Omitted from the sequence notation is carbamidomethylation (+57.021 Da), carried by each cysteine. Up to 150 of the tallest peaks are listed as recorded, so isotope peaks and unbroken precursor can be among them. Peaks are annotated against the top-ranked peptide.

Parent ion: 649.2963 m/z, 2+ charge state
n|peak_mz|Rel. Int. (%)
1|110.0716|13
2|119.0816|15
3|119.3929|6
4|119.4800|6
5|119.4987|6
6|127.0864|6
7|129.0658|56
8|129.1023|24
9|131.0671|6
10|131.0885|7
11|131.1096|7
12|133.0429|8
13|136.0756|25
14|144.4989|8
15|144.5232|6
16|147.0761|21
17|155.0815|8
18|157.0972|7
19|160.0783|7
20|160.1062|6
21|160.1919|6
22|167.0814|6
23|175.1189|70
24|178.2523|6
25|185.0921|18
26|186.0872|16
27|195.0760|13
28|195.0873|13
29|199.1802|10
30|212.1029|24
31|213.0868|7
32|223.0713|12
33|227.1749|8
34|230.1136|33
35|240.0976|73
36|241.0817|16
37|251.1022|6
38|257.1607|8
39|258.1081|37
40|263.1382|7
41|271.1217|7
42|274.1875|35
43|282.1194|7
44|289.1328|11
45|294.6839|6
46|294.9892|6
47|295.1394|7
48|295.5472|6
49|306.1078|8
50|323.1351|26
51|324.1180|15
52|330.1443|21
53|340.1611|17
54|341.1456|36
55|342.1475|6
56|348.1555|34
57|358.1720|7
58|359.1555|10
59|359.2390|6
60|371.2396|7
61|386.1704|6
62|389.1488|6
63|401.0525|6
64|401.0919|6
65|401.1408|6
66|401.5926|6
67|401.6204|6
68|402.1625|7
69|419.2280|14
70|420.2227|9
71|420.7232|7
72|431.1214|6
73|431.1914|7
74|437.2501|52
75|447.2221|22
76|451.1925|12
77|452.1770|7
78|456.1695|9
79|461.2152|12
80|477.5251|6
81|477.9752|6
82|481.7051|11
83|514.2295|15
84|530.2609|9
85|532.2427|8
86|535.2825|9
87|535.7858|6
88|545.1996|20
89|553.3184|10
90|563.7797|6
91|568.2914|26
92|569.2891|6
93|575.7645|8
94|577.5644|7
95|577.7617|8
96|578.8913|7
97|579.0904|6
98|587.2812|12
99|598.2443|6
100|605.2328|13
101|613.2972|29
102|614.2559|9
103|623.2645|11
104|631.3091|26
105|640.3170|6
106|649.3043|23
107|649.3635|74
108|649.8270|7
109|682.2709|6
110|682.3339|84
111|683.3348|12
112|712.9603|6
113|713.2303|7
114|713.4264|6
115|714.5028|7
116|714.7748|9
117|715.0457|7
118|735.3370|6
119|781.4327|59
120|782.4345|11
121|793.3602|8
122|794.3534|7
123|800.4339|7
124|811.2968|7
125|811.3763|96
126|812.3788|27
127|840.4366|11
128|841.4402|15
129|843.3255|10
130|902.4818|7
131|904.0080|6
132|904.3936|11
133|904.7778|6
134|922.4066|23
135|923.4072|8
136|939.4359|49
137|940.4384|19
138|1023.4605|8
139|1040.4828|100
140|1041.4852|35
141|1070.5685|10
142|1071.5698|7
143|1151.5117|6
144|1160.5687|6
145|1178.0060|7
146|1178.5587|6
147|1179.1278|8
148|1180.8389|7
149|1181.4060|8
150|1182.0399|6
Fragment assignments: 175.1189 is y1, 274.1875 is y2, 437.2501 is y3, 568.2914 is y4, 682.3339 is y5, 811.3763 is y6, 939.4359 is y7, 1040.4828 is y8, 258.1081 is b2, 359.1555 is b3, 257.1607 is y2-NH3, 420.2227 is y3-NH3, 793.3602 is y6-H2O, 794.3534 is y6-NH3, 922.4066 is y7-NH3, 461.2152 is y7-H2O++, 1023.4605 is y8-NH3, 1151.5117 is y9-NH3, 575.7645 is y9-H2O++, 240.0976 is b2-H2O, 241.0817 is b2-NH3, 341.1456 is b3-H2O, 598.2443 is b5-H2O, 843.3255 is b7-H2O, 230.1136 is a2, 263.1382 is int(YV), 340.1611 is int(QTQ-H2O), 358.1720 is int(QTQ), 136.0756 is immonium Y, 342.1475 is b3-H2O M+1, 683.3348 is y5 M+1, 812.3788 is y6 M+1, 923.4072 is y7-NH3 M+1, 940.4384 is y7 M+1, 1041.4852 is y8 M+1
Call: EQTQENMYVR
Confidence: 99%
PTMs: none | Molecular formula: C53H84N16O20S | Theoretical neutral mass: 1296.5769 Da | Precursor error: +0.9 ppm | Intensity explained: 44% | Backbone bonds with an ion: 8 of 9 | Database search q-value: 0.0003 | From protein: ATPase inhibitor, mitochondrial (A0A0F7SML8)

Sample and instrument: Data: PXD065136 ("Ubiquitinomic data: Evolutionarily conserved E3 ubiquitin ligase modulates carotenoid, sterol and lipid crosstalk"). The sample analysed here came from Phaffia rhodozyma. Conditions of this sample: strain: CBS 6938; material: cells; time: 12 h culture; extract: K-ε-GG ubiquitin remnant peptide enrichment. Proteolysis: trypsin. Acquired on Q Exactive HF-X with HCD.